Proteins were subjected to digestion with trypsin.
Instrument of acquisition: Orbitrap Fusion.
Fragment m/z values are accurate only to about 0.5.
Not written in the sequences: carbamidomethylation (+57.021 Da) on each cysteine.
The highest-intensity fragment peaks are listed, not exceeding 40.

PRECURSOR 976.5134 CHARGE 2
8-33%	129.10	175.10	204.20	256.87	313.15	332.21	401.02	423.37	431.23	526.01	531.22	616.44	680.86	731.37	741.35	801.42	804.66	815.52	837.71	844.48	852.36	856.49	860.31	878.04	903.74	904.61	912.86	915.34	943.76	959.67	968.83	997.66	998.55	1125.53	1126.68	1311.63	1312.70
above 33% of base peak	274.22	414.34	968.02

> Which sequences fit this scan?
#1 QALQTVADKHEQITDVR, 99%

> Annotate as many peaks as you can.
175.10 = y1; 274.22 = y2; 313.15 = b3; 731.37 = y6; 860.31 = y7; 1125.53 = y9; 1311.63 = y11; 1312.70 = y11 M+1

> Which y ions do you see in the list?
y1, y2, y6, y7, y9 and y11.